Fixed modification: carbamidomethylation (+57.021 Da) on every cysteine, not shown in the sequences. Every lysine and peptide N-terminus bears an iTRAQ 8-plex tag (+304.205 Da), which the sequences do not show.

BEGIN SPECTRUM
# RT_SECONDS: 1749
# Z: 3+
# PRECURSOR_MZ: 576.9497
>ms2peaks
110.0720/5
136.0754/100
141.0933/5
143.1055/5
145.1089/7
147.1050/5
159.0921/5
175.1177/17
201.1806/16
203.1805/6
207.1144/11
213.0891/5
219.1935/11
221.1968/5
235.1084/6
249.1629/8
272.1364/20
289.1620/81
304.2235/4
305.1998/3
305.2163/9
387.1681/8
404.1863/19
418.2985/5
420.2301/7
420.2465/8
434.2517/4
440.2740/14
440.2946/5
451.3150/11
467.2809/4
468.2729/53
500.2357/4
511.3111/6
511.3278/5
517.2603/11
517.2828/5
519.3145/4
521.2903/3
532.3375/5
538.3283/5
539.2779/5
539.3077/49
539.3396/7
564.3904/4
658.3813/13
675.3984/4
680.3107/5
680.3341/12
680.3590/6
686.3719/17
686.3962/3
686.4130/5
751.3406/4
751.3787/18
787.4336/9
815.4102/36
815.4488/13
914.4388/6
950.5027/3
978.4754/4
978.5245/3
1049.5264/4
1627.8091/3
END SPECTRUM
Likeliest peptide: YAFEYAYLN(+0.98)NR (99%)
Molecular formula: C74[13C]7H113N18[15N]O23 | Theoretical neutral mass: 1727.8462 Da | Precursor error: -10.9 ppm | Share of listed intensity explained: 66% | Bonds covered: 10 of 10 | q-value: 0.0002 | Measured neutral mass: 1727.827 Da
Peak identities:
m/z 136.0754: immonium Y
m/z 175.1177: y1
m/z 235.1084: int YA
m/z 272.1364: y2-NH3
m/z 289.1620: y2
m/z 387.1681: y3-NH3
m/z 404.1863: y3
m/z 440.2740: a1
m/z 468.2729: b1
m/z 500.2357: y4-NH3
m/z 511.3111: a2
m/z 517.2828: y4
m/z 521.2903: b2-H2O
m/z 539.3077: b2
m/z 658.3813: a3
m/z 680.3341: y5
m/z 686.3719: b3
m/z 751.3787: y6
m/z 815.4102: b4
m/z 914.4388: y7
m/z 978.4754: b5
m/z 1049.5264: b6

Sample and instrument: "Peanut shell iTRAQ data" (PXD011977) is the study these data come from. Taxon: Arachis hypogaea. The sample: run type: fraction series; material: shell; extract: high-pH reversed-phase peptide fraction; itraq channels: mixed treatment conditions. The protease here was trypsin. Analysis was carried out on TripleTOF 5600.